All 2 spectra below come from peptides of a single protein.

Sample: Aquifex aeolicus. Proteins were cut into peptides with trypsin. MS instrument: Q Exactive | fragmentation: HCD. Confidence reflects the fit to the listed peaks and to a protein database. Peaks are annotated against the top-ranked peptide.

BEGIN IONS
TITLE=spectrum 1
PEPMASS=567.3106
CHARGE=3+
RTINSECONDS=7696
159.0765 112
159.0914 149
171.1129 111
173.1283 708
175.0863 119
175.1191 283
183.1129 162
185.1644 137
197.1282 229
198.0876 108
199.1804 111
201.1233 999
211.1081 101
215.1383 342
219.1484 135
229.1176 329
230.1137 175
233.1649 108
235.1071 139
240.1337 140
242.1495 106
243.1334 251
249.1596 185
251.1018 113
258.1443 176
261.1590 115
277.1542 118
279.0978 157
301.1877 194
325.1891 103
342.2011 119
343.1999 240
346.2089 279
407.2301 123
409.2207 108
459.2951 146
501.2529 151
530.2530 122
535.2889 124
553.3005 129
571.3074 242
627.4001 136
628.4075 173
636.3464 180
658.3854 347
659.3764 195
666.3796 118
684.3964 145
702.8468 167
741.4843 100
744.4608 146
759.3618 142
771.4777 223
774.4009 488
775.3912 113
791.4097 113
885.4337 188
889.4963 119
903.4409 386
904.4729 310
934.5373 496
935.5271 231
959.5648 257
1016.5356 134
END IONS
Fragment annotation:
201.1233: a2
211.1081: b2-H2O
229.1176: b2
258.1443: y2-NH3
325.1891: int. LTQ-H2O
342.2011: b3
343.1999: int. LTQ
346.2089: y3
459.2951: y4
553.3005: b5-H2O
571.3074: b5
659.3764: y6
666.3796: b6-H2O
684.3964: b6
774.4009: y7
885.4337: y8-H2O
903.4409: y8
1016.5356: y9
What it could be:
* EVLTQILEN[+0.9840]AEIAQK (99%)

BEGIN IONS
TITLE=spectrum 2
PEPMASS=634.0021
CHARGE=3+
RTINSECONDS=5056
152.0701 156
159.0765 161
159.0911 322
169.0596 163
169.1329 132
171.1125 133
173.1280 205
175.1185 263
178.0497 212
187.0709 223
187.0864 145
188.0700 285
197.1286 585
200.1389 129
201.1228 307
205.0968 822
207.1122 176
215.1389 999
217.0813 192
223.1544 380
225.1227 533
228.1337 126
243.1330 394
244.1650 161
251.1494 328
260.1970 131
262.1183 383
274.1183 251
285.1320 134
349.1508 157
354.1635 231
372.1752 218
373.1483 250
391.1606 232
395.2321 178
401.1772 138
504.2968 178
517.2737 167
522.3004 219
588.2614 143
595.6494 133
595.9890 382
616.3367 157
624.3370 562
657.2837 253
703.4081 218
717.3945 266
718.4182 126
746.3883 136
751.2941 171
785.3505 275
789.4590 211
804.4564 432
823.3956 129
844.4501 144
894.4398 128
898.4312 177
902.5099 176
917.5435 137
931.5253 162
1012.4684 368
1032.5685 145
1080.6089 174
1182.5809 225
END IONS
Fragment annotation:
175.1185: y1
223.1544: a2
251.1494: b2
395.2321: b8++
504.2968: b5-H2O
522.3004: b5
657.2837: y5
718.4182: b7
746.3883: y13++
785.3505: y6
789.4590: b8
898.4312: y7
1012.4684: y8
1182.5809: y10
What it could be:
* HIASLPVAVNIQC[+57.0215]HANR (99%)

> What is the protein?
Fumarate hydratase (Fumarase) (fumB, O67654).

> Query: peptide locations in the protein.
EVLTQILENAEIAQK (46-60), HIASLPVAVNIQCHANR (259-275).

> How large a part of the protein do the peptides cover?
The peptides cover 32 of the 281 residues, i.e. 11%.